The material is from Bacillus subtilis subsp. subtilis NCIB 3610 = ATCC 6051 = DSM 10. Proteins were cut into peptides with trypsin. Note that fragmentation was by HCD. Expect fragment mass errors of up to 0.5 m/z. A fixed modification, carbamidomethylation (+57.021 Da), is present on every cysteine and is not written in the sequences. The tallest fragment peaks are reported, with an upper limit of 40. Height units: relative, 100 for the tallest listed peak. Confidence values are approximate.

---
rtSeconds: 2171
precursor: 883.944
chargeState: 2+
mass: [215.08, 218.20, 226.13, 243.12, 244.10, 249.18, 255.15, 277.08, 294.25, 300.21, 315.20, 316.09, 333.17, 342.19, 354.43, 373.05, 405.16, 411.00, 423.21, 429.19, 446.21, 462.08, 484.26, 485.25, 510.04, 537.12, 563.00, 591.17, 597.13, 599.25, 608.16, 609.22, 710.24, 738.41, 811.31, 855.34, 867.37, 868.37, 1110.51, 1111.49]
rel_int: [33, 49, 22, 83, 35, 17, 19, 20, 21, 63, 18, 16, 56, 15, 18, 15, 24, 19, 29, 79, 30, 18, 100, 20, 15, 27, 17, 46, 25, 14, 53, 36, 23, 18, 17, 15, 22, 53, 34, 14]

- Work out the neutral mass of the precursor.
  Multiplying (m/z − 1.00728) by 2 gives a neutral mass of 1765.873 Da.

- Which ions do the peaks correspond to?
  b4 429.19 | b3 300.21 | y3 333.17 | y8 868.37 | y2 218.20 | y10 1110.51 | y4 446.21 | y6 710.24 | y3-H2O 315.20 | y7 811.31 | y10 isotope 1111.49

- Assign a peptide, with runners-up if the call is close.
  SVIEVENQGTTYIDAK
Probability: 99%

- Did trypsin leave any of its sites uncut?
  There are none.

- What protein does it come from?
  Toxin YwqJ (ywqJ, P96722), residues 217 to 232.

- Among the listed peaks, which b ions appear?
  b3 and b4.